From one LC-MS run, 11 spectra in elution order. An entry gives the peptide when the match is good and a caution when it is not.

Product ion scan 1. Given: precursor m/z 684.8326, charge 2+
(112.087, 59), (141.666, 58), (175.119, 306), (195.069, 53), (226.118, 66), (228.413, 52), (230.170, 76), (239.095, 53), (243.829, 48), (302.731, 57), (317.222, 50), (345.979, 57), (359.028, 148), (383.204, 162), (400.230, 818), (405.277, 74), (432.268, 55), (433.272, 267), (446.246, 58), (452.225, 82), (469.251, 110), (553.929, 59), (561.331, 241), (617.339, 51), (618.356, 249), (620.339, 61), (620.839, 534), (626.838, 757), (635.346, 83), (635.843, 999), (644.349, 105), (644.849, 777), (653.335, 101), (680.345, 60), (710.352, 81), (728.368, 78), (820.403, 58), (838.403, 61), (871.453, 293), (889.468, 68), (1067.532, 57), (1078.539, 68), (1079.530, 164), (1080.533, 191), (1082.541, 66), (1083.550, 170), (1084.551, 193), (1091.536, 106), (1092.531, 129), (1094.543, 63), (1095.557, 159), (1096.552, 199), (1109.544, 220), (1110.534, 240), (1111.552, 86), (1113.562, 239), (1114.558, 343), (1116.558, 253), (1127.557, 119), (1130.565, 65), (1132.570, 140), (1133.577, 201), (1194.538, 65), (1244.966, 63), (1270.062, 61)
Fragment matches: 112.087 imm. R-NH3, 175.119 y1, 383.204 y3-NH3, 400.230 y3, 405.277 a1, 433.272 b1, 469.251 y4-H3PO4, 561.331 b2, 618.356 b3, 635.843 precursor-H3PO4++, 653.335 y6-H3PO4, 710.352 y7-H3PO4, 871.453 b6-H3PO4, 1194.538 b8
Shortlist:
1. [TMTpro]-QQGPSS[Phospho]PQR	0.95

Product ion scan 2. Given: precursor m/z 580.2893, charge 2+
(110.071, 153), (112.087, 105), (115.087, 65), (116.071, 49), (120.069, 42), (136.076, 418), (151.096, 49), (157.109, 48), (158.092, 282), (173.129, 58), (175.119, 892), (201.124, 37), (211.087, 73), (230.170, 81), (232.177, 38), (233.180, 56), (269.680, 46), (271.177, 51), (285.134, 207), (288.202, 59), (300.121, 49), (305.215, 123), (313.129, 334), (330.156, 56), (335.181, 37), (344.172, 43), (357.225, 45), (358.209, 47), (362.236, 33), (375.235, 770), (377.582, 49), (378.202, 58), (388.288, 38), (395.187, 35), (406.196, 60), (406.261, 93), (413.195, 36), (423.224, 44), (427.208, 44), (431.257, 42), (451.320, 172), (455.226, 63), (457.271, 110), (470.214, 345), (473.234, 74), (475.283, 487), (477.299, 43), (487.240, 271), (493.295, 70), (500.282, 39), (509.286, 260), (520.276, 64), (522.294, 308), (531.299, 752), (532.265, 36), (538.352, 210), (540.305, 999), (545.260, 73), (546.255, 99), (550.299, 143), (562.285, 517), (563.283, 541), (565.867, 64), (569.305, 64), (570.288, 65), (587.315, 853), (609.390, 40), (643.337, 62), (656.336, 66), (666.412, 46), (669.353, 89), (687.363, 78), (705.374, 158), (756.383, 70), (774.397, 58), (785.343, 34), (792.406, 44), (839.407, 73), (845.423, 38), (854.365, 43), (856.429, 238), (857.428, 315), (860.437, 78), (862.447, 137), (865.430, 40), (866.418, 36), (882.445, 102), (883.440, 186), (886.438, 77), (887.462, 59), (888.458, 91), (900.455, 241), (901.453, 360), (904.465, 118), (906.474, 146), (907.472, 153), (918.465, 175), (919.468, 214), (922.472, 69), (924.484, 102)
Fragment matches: 112.087 imm. R-NH3, 157.109 y1-H2O, 158.092 y1-NH3, 175.119 y1, 271.177 y2-NH3, 288.202 y2, 300.121 int. PDS, 305.215 intact tag, 357.225 y3-H2O, 358.209 y3-NH3, 375.235 y3, 406.261 b1, 473.234 y4-NH3, 475.283 b2-H3PO4, 531.299 precursor-H3PO4++, 545.260 a2, 569.305 y5-H2O, 570.288 y5-NH3, 587.315 y5, 656.336 y6-H3PO4, 687.363 b4-H3PO4, 774.397 b5-H3PO4, 785.343 b4, 854.365 b5-H2O
Shortlist:
1. [TMTpro]-TS[Phospho]PDSLR	0.99

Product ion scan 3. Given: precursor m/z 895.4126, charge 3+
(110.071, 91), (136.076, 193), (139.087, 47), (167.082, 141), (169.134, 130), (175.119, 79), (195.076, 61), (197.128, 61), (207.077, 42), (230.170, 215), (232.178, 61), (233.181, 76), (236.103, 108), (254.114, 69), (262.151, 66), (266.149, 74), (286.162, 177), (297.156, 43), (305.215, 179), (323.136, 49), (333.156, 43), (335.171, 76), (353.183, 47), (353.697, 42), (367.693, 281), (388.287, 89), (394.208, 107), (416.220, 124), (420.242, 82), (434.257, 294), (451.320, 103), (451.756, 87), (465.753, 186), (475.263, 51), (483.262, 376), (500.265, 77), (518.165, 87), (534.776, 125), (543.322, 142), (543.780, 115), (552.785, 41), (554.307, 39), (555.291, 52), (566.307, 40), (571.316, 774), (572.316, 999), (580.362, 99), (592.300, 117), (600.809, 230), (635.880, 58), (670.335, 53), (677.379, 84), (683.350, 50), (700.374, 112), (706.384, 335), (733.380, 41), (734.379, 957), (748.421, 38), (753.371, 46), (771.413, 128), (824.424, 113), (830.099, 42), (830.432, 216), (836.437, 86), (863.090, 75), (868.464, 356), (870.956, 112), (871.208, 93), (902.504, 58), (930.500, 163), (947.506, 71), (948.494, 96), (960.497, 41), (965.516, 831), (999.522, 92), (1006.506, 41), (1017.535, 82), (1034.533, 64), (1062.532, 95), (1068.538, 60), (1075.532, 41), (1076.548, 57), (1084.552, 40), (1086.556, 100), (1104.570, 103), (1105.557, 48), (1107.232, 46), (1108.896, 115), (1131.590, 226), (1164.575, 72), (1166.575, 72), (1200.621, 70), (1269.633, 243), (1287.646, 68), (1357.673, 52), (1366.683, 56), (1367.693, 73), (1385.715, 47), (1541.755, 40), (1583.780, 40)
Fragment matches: 110.071 imm. H, 136.076 imm. Y, 169.134 int. PV-CO, 175.119 y1, 197.128 int. PV, 262.151 y2, 266.149 int. PPA, 286.162 b2++, 297.156 int. PAQ, 305.215 intact tag, 367.693 b3++, 394.208 int. PPAQ, 416.220 b4++, 434.257 b1, 465.753 b5++, 475.263 y5, 483.262 y10++, 500.265 b6-H2O++, 543.322 a2, 543.780 b7-H2O++, 552.785 b7++, 554.307 y6-H2O, 555.291 y6-NH3, 571.316 b2, 572.316 y6, 683.350 y7-NH3, 700.374 y7, 706.384 a3, 734.379 b3, 771.413 y8, 868.464 y9, 902.504 a5, 930.500 b5, 947.506 y10-H2O, 948.494 y10-NH3, 965.516 y10, 999.522 b6-H2O, 1017.535 b6, 1034.533 y11-H3PO4, 1086.556 b7-H2O, 1104.570 b7, 1131.590 y12-H3PO4, 1357.673 b10-H3PO4
Shortlist:
1. [TMTpro]-EHYPVSSPSS[Phospho]PS[Phospho]PPAQPGGVSR	0.60
2. [TMTpro]-EHYPVSS[Phospho]PSSPS[Phospho]PPAQPGGVSR	0.15
3. [TMTpro]-EHYPVSSPS[Phospho]SPS[Phospho]PPAQPGGVSR	0.10
Localization is not certain.

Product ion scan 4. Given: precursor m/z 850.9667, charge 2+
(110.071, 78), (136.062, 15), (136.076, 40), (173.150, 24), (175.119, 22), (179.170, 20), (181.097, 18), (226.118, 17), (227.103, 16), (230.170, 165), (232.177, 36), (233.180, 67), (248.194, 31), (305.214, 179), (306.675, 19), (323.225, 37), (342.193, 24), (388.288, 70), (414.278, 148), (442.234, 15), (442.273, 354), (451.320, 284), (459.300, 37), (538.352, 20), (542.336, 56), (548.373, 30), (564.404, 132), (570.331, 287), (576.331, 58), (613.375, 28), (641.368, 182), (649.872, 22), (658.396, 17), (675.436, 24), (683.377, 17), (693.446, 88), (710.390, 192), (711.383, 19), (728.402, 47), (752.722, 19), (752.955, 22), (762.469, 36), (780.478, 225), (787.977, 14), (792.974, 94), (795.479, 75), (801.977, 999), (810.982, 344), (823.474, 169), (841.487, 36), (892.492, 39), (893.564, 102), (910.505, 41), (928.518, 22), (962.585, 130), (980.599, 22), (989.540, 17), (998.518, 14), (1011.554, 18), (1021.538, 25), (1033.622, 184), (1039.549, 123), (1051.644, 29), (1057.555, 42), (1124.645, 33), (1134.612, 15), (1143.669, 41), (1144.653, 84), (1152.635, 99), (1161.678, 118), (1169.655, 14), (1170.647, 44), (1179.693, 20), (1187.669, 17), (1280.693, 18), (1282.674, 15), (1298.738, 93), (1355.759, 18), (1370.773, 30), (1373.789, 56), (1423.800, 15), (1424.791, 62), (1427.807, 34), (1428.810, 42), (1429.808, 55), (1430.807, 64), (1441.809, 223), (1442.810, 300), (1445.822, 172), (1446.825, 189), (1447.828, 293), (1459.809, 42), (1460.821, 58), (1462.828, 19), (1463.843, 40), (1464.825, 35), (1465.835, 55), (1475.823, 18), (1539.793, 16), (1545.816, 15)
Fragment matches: 110.071 imm. H, 305.214 intact tag, 414.278 a1, 442.273 b1, 451.320 y1, 542.336 a2, 564.404 y2, 570.331 b2, 613.375 a3, 641.368 b3, 675.436 y3-H2O, 693.446 y3, 710.390 b4-H3PO4, 762.469 y4-H2O, 780.478 y4, 801.977 precursor-H3PO4++, 823.474 b5-H3PO4, 893.564 y5, 910.505 b6-H3PO4, 962.585 y6-H3PO4, 1033.622 y7-H3PO4, 1039.549 b7-H3PO4, 1152.635 b8-H3PO4, 1161.678 y8-H3PO4
Shortlist:
1. [TMTpro]-HQAS[Phospho]ISELK[TMTpro]	0.50
2. [TMTpro]-HQASIS[Phospho]ELK[TMTpro]	0.45
Localization is not certain.

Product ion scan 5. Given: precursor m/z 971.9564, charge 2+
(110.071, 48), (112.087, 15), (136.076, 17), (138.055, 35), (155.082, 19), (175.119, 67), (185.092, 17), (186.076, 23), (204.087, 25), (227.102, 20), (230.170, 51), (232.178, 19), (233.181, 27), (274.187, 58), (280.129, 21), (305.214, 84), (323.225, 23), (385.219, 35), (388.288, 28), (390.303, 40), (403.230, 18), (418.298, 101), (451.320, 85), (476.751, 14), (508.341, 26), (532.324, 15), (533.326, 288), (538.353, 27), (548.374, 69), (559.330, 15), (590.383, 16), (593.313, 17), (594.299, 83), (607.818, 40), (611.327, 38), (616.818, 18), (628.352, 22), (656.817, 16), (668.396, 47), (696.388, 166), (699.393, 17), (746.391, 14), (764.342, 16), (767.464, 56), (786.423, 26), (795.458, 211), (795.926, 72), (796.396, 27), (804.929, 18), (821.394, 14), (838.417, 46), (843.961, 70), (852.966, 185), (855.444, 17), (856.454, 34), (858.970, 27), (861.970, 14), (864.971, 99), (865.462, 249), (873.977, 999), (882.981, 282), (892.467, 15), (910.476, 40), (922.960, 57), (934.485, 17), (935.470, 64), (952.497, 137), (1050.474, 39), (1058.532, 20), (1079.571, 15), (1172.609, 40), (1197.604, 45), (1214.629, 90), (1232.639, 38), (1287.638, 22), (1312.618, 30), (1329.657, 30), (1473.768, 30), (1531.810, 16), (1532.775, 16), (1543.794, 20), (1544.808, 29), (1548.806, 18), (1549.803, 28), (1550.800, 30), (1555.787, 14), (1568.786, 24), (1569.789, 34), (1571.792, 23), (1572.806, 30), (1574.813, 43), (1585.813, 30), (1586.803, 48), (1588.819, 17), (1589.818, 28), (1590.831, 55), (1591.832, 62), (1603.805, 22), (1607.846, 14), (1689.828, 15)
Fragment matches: 112.087 imm. R-NH3, 136.076 imm. Y, 175.119 y1, 274.187 y2, 305.214 intact tag, 385.219 y3-H2O, 390.303 a1, 403.230 y3, 418.298 b1, 533.326 b2, 559.330 y4, 628.352 y5-H3PO4, 668.396 a3, 696.388 b3, 699.393 y6-H3PO4, 767.464 a4, 786.423 y7-H3PO4, 795.458 b4, 922.960 precursor-H3PO4++, 1050.474 y9-H3PO4
Shortlist:
1. [TMTpro]-LDYVPS[Phospho]SAS[Phospho]REVR	0.85
2. [TMTpro]-LDYVPSS[Phospho]AS[Phospho]REVR	0.05
3. [TMTpro]-LDYVPS[Phospho]S[Phospho]ASREVR	0.05
Localization is not certain.

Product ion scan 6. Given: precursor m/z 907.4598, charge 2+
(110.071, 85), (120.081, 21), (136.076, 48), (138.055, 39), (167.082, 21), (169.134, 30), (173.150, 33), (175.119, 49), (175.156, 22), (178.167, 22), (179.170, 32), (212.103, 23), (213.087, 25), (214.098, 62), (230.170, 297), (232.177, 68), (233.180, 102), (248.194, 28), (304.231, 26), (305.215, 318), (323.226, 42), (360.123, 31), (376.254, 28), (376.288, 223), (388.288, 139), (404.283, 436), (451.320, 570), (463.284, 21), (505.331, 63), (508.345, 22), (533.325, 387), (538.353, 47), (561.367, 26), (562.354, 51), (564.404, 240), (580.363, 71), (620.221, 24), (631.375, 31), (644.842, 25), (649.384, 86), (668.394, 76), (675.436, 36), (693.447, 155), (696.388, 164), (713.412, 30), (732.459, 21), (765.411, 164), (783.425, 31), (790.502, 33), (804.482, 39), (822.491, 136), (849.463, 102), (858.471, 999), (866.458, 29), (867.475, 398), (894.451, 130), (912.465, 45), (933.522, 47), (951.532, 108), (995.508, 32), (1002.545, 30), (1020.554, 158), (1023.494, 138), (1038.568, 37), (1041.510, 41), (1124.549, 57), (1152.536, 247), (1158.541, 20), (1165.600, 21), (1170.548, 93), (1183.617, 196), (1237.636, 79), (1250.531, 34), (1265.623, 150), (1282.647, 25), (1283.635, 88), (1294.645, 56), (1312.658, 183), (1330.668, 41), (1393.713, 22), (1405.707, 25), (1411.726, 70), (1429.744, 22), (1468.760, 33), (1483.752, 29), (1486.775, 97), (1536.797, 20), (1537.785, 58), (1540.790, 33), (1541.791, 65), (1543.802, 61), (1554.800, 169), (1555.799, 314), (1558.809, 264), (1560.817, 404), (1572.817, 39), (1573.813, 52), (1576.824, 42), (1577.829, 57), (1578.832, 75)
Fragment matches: 136.076 imm. Y, 305.215 intact tag, 376.288 a1, 404.283 b1, 451.320 y1, 505.331 a2, 533.325 b2, 564.404 y2, 668.394 a3, 675.436 y3-H2O, 693.447 y3, 696.388 b3, 765.411 b4-H3PO4, 804.482 y4-H2O, 822.491 y4, 858.471 precursor-H3PO4++, 894.451 b5-H3PO4, 933.522 y5-H2O, 951.532 y5, 1020.554 y6-H3PO4, 1023.494 b6-H3PO4, 1152.536 b7-H3PO4, 1183.617 y7-H3PO4, 1265.623 b8-H3PO4, 1312.658 y8-H3PO4
Shortlist:
1. [TMTpro]-VEYS[Phospho]EEELK[TMTpro]	0.99

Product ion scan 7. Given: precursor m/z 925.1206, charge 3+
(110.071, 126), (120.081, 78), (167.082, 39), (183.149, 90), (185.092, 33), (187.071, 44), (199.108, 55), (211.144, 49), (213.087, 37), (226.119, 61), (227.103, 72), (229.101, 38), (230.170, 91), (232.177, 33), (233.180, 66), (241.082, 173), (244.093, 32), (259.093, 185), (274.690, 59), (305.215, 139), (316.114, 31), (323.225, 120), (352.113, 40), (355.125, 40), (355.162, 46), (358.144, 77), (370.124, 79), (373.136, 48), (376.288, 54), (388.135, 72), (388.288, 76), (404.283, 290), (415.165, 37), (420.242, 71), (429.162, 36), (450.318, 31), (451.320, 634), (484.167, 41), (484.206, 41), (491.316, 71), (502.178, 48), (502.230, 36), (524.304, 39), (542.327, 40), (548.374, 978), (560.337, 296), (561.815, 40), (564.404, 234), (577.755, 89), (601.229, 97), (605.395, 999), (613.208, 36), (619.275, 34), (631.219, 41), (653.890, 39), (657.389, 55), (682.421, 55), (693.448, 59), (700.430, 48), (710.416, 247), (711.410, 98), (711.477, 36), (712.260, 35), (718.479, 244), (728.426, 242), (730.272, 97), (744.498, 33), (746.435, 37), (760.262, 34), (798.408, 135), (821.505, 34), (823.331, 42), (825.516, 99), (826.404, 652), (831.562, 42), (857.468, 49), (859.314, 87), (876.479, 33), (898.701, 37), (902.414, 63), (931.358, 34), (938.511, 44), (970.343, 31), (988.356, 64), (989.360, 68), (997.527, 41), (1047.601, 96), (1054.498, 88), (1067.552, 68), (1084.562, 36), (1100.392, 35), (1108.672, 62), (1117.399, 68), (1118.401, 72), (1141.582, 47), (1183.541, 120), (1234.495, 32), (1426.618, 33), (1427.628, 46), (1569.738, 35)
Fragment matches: 187.071 int. EG, 229.101 int. PM, 241.082 int. EE-H2O, 244.093 int. EGG, 259.093 int. EE, 274.690 y2++, 305.215 intact tag, 316.114 int. GEE, 358.144 int. PME, 370.124 int. EEE-H2O, 373.136 int. EGGE, 376.288 a1, 388.135 int. EEE, 404.283 b1, 415.165 int. PMEG, 451.320 y1, 491.316 b2, 548.374 y2, 560.337 b3-H3PO4, 601.229 int. PMEGGE, 605.395 y3, 657.389 b4-H3PO4, 718.479 y4, 728.426 b5-H3PO4, 798.408 a5, 826.404 b5, 831.562 y5, 1054.498 b7, 1183.541 b8, 1426.618 b11, 1427.628 b11 isotope
Shortlist:
1. [TMTpro]-VSS[Phospho]PAPMEGGEEEEELLGPK[TMTpro]	0.99

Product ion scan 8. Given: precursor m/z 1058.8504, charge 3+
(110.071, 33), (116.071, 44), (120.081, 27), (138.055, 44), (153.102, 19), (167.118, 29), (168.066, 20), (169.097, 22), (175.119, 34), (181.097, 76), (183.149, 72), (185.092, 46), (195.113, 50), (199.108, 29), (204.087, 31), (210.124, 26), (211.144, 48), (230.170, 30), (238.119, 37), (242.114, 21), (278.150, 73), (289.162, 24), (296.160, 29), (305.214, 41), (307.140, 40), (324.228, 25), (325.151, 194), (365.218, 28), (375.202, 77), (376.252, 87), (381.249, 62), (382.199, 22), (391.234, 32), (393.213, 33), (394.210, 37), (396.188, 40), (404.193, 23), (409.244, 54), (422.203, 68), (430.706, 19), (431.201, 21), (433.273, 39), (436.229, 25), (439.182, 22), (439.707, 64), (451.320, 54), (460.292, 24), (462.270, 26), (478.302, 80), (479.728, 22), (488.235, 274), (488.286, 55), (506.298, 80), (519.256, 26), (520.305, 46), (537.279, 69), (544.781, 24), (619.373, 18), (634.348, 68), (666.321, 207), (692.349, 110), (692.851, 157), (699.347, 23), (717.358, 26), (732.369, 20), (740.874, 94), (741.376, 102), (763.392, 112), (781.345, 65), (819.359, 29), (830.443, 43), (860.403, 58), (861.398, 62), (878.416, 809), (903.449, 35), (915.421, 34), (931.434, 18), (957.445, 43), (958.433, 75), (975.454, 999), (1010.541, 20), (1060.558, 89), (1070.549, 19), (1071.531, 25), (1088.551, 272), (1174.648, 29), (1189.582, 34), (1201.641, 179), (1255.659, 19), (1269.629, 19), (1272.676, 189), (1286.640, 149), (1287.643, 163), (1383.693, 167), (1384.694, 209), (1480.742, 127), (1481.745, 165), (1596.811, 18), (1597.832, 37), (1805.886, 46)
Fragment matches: 120.081 imm. F, 167.118 int. PP-CO, 169.097 int. AP, 175.119 y1, 181.097 int. PT-H2O, 183.149 int. PI-CO, 185.092 int. PS, 195.113 int. PP, 199.108 int. PT, 211.144 int. PI, 242.114 int. PSG, 278.150 int. PPT-H2O, 289.162 y3, 296.160 int. PPT, 305.214 intact tag, 324.228 int. PIL, 325.151 y6-NH3++, 376.252 b1, 393.213 int. PPPT, 409.244 int. PPTI, 433.273 b2, 436.229 y4, 439.182 int. PPDE, 439.707 y8++, 488.235 y9++, 506.298 int. PPPTI, 520.305 b3, 537.279 y5, 634.348 b4, 666.321 y6, 692.349 y13++, 692.851 y13++ isotope, 732.369 y14-NH3++, 740.874 y14++, 741.376 y14++ isotope, 763.392 b5, 781.345 y7, 860.403 b6-H2O, 861.398 b6-NH3, 878.416 b6, 1060.558 a8, 1070.549 b8-H2O, 1071.531 b8-NH3, 1088.551 b8, 1189.582 y11, 1201.641 b9, 1255.659 b10-NH3, 1272.676 b10, 1286.640 y12, 1287.643 y12 isotope, 1383.693 y13, 1384.694 y13 isotope, 1480.742 y14, 1481.745 y14 isotope, 1596.811 b14-H3PO4
Shortlist:
1. [TMTpro]-AGSNEDPILAPSGT[Phospho]PPPTIPPDETFGGR	0.70
2. [TMTpro]-AGSNEDPILAPS[Phospho]GTPPPTIPPDETFGGR	0.25
Localization is not certain.

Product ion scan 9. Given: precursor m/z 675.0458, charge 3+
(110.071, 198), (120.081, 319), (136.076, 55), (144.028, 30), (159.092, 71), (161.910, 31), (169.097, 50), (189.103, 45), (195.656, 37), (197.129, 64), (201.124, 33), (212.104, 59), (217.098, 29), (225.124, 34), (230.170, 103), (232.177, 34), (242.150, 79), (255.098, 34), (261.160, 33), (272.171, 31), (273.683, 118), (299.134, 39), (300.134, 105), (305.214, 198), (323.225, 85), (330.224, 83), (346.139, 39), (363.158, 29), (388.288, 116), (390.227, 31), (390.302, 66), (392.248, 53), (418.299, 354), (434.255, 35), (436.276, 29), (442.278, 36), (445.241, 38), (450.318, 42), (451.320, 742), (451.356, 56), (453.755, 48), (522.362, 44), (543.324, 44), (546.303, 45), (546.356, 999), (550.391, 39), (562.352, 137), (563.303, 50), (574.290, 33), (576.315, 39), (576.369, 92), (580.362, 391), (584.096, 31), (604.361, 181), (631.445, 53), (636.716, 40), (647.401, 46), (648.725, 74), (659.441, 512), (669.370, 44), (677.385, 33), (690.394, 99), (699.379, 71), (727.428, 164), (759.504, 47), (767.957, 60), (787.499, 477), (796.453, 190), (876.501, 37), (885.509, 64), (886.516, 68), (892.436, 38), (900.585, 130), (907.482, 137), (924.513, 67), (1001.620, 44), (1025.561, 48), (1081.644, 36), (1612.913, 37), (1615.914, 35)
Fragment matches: 120.081 imm. F, 242.150 int. QI, 305.214 intact tag, 390.302 a1, 418.299 b1, 451.320 y1, 546.356 b2, 562.352 y2-H2O, 580.362 y2, 631.445 a3, 659.441 b3, 669.370 precursor-NH3+++, 690.394 y9-H3PO4++, 727.428 y3, 759.504 a4, 787.499 b4, 796.453 y4-H3PO4, 900.585 b5, 924.513 y5-H3PO4, 1025.561 y6-H3PO4
Shortlist:
1. [TMTpro]-IQIQLTQS[Phospho]FEK[TMTpro]	0.99

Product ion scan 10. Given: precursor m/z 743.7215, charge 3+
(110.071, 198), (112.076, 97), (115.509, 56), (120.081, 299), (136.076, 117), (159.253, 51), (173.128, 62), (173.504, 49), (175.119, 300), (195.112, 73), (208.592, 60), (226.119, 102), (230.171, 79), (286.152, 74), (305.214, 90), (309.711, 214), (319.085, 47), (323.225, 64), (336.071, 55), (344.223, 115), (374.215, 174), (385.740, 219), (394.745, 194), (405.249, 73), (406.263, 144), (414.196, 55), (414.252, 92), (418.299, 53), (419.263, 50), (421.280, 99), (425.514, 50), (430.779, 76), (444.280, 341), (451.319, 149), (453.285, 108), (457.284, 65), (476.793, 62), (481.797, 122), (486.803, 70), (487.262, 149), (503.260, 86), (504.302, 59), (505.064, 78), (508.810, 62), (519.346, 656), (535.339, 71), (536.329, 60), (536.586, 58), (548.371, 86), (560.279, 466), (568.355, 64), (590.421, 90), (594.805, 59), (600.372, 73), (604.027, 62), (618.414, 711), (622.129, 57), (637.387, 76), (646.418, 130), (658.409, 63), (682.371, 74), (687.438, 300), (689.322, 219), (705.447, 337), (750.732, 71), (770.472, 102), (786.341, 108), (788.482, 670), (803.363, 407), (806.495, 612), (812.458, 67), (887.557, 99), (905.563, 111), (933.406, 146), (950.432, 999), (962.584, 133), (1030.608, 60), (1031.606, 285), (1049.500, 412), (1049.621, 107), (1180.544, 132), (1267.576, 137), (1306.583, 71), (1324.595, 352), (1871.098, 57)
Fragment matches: 120.081 imm. F, 175.119 y1, 286.152 y2-NH3, 305.214 intact tag, 374.215 y3, 406.263 b1, 503.260 y4, 519.346 b2, 560.279 y5, 590.421 a3, 618.414 b3, 687.438 b4-H2O, 689.322 y6, 705.447 b4, 786.341 y7-NH3, 788.482 b5-H2O, 803.363 y7, 806.495 b5, 887.557 b6-H2O, 905.563 b6, 933.406 y8-NH3, 950.432 y8, 962.584 b7, 1031.606 b8-H2O, 1049.500 y9, 1049.621 b8, 1180.544 y10, 1267.576 y11, 1306.583 y12-H2O, 1324.595 y12
Shortlist:
1. [TMTpro]-TLVSTVGSMVFNEGEAQR	0.99

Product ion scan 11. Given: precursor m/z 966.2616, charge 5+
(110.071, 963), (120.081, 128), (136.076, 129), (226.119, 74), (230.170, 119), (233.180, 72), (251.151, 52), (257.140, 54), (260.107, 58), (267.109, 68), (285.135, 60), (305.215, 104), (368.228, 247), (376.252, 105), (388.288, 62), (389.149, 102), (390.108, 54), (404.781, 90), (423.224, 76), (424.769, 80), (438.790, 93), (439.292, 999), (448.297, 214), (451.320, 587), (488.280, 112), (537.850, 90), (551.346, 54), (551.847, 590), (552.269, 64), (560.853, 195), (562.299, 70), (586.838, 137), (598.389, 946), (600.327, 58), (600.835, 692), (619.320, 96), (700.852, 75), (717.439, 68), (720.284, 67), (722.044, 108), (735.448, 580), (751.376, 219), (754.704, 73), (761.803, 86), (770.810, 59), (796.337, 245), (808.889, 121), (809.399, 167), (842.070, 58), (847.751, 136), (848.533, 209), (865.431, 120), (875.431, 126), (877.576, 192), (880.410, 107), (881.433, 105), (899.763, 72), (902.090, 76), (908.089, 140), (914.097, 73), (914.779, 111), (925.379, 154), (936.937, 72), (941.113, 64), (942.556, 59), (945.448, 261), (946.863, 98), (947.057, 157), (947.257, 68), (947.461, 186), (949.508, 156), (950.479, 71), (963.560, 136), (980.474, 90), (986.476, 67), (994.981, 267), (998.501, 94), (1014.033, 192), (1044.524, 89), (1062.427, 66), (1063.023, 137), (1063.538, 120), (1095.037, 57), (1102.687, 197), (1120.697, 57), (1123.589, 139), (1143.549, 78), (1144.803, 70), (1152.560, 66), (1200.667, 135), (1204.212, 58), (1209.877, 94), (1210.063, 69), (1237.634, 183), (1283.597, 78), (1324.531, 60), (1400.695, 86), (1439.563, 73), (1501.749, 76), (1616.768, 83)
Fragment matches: 110.071 imm. H, 120.081 imm. F, 136.076 imm. Y, 226.119 int. PQ, 251.151 int. LH, 257.140 int. HF-CO, 260.107 int. VC[Carbamidomethyl], 267.109 int. EH, 285.135 int. HF, 305.215 intact tag, 368.228 y3++, 376.252 b1, 389.149 int. C[Carbamidomethyl]LD, 390.108 int. NC[Carbamidomethyl]D, 404.781 b2++, 423.224 int. PPVE, 424.769 y4++, 439.292 b3-H3PO4++, 451.320 y1, 488.280 b3++, 551.847 b5-H3PO4++, 552.269 int. PPVEE, 562.299 y6++, 598.389 y2, 600.835 b5++, 619.320 y7++, 700.852 y8++, 717.439 y3-H2O, 735.448 y3, 751.376 y9++, 754.704 b14+++, 808.889 y10++, 842.070 b16+++, 848.533 y4, 865.431 y11++, 877.576 b3-H3PO4, 880.410 b17+++, 914.097 b18+++, 936.937 y12-NH3++, 945.448 y12++, 949.508 b12-H3PO4++, 963.560 y5, 986.476 y13-NH3++, 994.981 y13++, 998.501 b12++, 1014.033 b13-H3PO4++, 1044.524 y14++, 1063.023 b13++, 1095.037 y15++, 1102.687 b5-H3PO4, 1123.589 y6, 1143.549 y16-H2O++, 1152.560 y16++, 1200.667 b5, 1209.877 y27+++, 1210.063 y17++, 1237.634 y7, 1283.597 y18++, 1400.695 y8, 1501.749 y9, 1616.768 y10
Shortlist:
1. [TMTpro]-AK[TMTpro]S[Phospho]PQPPVEEEDEHFDDTVVC[Carbamidomethyl]LDTYNC[Carbamidomethyl]DLHFK[TMTpro]	0.99

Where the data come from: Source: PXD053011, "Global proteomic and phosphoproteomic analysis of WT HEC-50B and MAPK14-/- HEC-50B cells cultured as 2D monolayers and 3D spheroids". The sample analysed here came from Homo sapiens. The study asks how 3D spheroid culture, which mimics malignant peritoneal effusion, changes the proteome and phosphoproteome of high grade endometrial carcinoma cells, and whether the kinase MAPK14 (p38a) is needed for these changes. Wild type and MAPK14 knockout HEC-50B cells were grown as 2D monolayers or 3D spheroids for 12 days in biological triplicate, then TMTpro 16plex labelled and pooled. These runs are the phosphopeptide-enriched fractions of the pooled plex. Proteolysis: trypsin. Instrument and fragmentation method: Orbitrap Exploris 480, HCD.